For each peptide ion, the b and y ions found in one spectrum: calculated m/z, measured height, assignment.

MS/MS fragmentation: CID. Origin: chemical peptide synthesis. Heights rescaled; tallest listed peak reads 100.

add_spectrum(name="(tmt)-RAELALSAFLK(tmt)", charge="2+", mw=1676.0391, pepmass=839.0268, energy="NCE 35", mz=[376.276, 386.271, 442.282, 457.308, 489.360, 521.316, 586.351, 594.851, 636.428, 646.395, 651.393, 699.435, 707.465, 770.472, 794.497, 883.556, 907.581, 970.588, 978.619, 1041.625, 1091.703, 1188.694, 1220.745, 1291.782, 1301.778], intensity=[100, 39, 4, 18, 46, 14, 82, 39, 61, 7, 21, 21, 46, 32, 82, 32, 32, 14, 32, 32, 93, 54, 18, 68, 89], label=["y1", "b1", "b6++", "b2", "y2", "b8++", "b3", "b9++", "y3", "y10++", "b10++", "b4", "y4", "b5", "y5", "b6", "y6", "b7", "y7", "b8", "y8", "b9", "y9", "y10", "b10"])

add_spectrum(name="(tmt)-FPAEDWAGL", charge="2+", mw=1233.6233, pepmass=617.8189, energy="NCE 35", mz=[189.123, 260.160, 377.239, 446.240, 474.291, 545.328, 561.267, 674.371, 690.309, 789.398, 858.399, 975.477, 1046.514, 1103.536], intensity=[7, 14, 25, 11, 18, 18, 100, 18, 4, 18, 25, 46, 29, 21], label=["y2", "y3", "b1", "y4", "b2", "b3", "y5", "b4", "y6", "b5", "y8", "b6", "b7", "b8"])

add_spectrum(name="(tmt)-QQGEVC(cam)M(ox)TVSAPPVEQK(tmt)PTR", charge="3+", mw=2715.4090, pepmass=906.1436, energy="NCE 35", mz=[429.772, 486.287, 592.353, 640.880, 672.351, 676.398, 719.914, 769.449, 771.420, 858.536, 931.451, 1172.606, 1183.700, 1280.752, 1351.790, 1436.671, 1438.822], intensity=[5, 5, 5, 100, 26, 11, 11, 5, 37, 5, 21, 5, 16, 79, 5, 11, 16], label=["y5++", "b2", "y8++", "y9++", "b4", "y10++", "y11++", "y12++", "b5", "y5", "b6", "b17++", "y8", "y9", "y10", "b11", "y11"])

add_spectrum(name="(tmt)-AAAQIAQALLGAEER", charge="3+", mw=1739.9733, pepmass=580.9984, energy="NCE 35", mz=[304.162, 433.204, 443.282, 493.767, 504.241, 529.285, 561.263, 571.340, 649.857, 674.347, 684.424, 720.894, 755.461, 787.431, 858.468, 883.520, 954.557, 986.527], intensity=[6, 13, 1, 3, 19, 3, 100, 17, 3, 17, 5, 1, 4, 8, 4, 1, 1, 3], label=["y2", "y3", "b3", "y9++", "y4", "y10++", "y5", "b4", "y12++", "y6", "b5", "y14++", "b6", "y7", "y8", "b7", "b8", "y9"])

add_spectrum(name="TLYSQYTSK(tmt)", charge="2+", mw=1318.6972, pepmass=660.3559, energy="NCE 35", mz=[215.139, 376.276, 378.202, 428.242, 463.308, 465.234, 471.758, 553.290, 564.355, 593.293, 609.832, 727.419, 756.356, 855.477, 857.404, 942.509, 944.436, 1105.573], intensity=[7, 38, 15, 12, 61, 7, 4, 84, 100, 23, 4, 81, 32, 19, 14, 44, 12, 13], label=["b2", "y1", "b3", "y5++", "y2", "b4", "y6++", "y7++", "y3", "b5", "y8++", "y4", "b6", "y5", "b7", "y6", "b8", "y7"])